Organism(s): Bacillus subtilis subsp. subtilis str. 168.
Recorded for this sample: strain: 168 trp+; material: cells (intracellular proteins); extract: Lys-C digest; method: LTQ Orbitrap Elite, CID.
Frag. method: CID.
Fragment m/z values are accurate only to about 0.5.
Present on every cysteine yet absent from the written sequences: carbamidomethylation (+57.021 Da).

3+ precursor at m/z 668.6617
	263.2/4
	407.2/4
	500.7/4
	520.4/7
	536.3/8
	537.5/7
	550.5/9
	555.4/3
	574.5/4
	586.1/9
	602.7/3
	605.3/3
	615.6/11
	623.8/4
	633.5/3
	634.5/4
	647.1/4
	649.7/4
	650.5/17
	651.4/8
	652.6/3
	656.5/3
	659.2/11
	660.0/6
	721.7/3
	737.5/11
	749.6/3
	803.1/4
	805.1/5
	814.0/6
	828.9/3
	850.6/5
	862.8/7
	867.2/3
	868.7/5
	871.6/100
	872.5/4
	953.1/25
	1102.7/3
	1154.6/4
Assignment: VYDENHPIGEIYQDIAK (very strong)
Formula: C90H134N22O30; Monoisotopic mass: 2002.9636 Da; Error: -0.2 ppm; Matched intensity: 51%; Bonds covered: 7 of 16; Protein: Iron-sulfur cluster carrier protein (salA, P50863); Protein positions: 326-342; Neutral mass: 2002.963 Da; Cleavage: one end was not made by the enzyme; Residues whose order the peaks leave open: N5-E10, Q13-K17
Assigned peaks: {"263.2": "b2", "574.5": "y5", "634.5": "b11++", "737.5": "y6", "749.6": "y13++", "805.1": "y14-H2O++", "814.0": "y14++", "850.6": "y7", "871.6": "y15++", "953.1": "y16++", "1154.6": "b10"}